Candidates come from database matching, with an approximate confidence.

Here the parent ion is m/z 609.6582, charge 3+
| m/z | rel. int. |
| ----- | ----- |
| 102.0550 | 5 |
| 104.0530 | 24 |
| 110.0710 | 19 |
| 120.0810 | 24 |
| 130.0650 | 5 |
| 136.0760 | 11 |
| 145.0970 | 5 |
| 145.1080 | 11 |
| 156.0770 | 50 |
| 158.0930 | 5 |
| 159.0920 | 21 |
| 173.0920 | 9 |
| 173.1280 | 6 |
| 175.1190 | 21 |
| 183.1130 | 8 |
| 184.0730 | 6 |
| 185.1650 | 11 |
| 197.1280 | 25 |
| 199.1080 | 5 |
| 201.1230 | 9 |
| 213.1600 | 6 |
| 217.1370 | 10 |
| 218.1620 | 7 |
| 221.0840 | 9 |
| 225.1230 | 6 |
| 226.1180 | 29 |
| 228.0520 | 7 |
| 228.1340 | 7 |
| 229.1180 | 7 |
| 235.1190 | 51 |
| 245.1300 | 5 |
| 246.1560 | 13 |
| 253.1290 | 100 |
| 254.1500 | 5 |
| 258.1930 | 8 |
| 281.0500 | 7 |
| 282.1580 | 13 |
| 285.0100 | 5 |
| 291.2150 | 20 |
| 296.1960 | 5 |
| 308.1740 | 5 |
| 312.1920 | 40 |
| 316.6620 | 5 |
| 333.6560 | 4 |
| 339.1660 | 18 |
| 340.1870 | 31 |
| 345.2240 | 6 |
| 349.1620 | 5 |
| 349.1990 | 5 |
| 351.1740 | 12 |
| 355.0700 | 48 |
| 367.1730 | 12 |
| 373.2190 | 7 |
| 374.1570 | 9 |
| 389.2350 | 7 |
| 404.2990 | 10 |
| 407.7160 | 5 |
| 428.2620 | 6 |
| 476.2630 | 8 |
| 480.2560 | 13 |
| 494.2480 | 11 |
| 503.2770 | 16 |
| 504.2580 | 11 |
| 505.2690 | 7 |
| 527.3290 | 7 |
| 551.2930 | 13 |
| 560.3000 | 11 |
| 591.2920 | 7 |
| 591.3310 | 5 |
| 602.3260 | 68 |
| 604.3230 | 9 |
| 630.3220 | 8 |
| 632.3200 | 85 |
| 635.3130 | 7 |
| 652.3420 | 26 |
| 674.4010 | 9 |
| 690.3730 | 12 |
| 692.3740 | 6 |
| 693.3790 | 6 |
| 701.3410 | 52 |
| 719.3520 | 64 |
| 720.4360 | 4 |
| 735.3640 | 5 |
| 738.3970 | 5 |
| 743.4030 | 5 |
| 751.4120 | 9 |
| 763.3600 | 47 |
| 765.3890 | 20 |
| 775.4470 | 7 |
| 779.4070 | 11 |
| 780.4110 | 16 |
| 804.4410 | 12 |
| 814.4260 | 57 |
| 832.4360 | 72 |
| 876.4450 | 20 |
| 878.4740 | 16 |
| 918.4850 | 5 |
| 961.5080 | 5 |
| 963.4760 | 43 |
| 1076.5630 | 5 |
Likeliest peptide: [+144.1021]-LMNESLMLVTALNPH
Confidence in the match: 99%
Elemental formula: C77[13C]3H135N20[15N]O23S2; Monoisotopic mass: 1825.9552 Da; Precursor error: -1.3 ppm; Share of listed intensity explained: 51%; Backbone bonds with an ion: 14 of 14; Peptide ends: one end was not made by the enzyme
Assigned peaks: E immonium (102.0550); M immonium (104.0530); H immonium (110.0710); internal-TA-28 (145.0970); cleaved tag (145.1080); y1 (156.0770); internal-TA (173.0920); internal-SL-28 (173.1280); internal-SL-18 (183.1130); internal-LV-28 (185.1650); internal-SL (201.1230); internal-LV (213.1600); internal-LM-28 (217.1370); internal-LN (228.1340); y2-18 (235.1190); internal-LM (245.1300); y2 (253.1290); b1 (258.1930); y3-18 (349.1620); y3 (367.1730); b2 (389.2350); y4 (480.2560); b3 (503.2770); y5 (551.2930); a4 (604.3230); b4 (632.3200); y6-17 (635.3130); y6 (652.3420); b5-18 (701.3410); b5 (719.3520); y7 (751.4120); a6 (804.4410); b6-18 (814.4260); b6 (832.4360); b7 (963.4760); b8 (1076.5630)

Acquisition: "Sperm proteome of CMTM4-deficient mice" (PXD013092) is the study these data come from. Origin (species): Mus musculus. Experimental condition: material: sperm; itraq mix: Cmtm4 knockout and wild type. The digest was prepared with trypsin. The experiment used Q Exactive as its mass spectrometer.